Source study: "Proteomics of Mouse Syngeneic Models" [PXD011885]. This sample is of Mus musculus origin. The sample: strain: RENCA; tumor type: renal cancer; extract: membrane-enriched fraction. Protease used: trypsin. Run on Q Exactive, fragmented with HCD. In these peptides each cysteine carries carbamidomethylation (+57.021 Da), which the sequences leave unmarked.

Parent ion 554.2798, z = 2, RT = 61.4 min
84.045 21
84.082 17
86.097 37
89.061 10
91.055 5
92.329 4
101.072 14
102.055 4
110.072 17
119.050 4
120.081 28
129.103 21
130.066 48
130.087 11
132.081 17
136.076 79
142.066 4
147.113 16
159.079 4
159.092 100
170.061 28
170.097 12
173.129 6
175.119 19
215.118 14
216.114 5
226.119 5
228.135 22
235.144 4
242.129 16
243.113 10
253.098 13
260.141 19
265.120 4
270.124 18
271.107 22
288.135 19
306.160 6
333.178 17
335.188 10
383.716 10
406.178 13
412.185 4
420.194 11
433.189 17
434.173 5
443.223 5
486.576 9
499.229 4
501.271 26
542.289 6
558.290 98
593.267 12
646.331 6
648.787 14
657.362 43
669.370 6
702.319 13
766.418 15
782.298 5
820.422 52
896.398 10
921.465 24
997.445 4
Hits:
1) WTYVGPAGEK - 99%
Modified residues: none | Formula: C52H74N12O15 | Theoretical neutral mass: 1106.5397 Da | Precursor mass error: +4.9 ppm | Backbone bonds with an ion: 7 of 9 | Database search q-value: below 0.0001
Labelled peaks: 147.113 = y1 | 333.178 = y3 | 501.271 = y5 | 558.290 = y6 | 657.362 = y7 | 820.422 = y8 | 921.465 = y9 | 288.135 = b2 | 129.103 = y1-H2O | 130.087 = y1-NH3 | 242.129 = y5-H2O++ | 270.124 = b2-H2O | 433.189 = b3-H2O | 260.141 = a2 | 226.119 = internal-GPA | 265.120 = internal-TY | 84.045 = imm(E-H2O) | 84.082 = imm(K-NH3) | 102.055 = imm(E) | 136.076 = imm(Y) | 159.092 = imm(W)
Likely co-fragmented peptide: YGDSEFTVQSTTGHCVHMR/4 at m/z 553.75, with 175.119 = y1 | 306.160 = y2 | 443.223 = y3 | 542.289 = y4 | 702.319 = y5 | 896.398 = y7 | 997.445 = y8